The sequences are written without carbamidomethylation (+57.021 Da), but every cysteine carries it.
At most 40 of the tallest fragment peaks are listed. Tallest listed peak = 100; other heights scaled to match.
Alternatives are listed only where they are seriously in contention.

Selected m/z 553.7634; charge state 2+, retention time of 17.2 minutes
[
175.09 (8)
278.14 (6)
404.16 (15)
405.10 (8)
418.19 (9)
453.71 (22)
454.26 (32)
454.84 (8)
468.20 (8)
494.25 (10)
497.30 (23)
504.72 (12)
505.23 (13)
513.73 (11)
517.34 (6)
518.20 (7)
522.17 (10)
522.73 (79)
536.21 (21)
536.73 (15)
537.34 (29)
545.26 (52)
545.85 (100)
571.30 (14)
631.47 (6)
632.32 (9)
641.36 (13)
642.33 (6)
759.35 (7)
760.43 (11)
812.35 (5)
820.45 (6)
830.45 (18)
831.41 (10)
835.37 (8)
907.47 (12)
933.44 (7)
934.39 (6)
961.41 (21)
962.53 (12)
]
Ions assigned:
y1+ 175.09
y3+ 404.16
y7++ 453.71
y4+ 517.34
y5+ 631.47
y6+ 759.35
Peptide: VTM[Oxidation]QNLNDR (0.90)
Mods: oxidation on M3
Chemical formula: C43H75N15O17S
Theoretical neutral mass: 1105.5186 Da
Matched intensity: 9%
Observed mass: 1105.512 Da

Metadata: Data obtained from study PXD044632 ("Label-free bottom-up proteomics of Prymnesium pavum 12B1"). The sample derives from Prymnesium parvum. The sample: strain: 12B1; material: lyophilized cell pellet; extract: tryptic peptides (urea/SDS lysate). enzyme=trypsin. Mass spectrometer: Orbitrap Fusion. Fragmentation method: CID. Fragment tolerance: 0.5 m/z.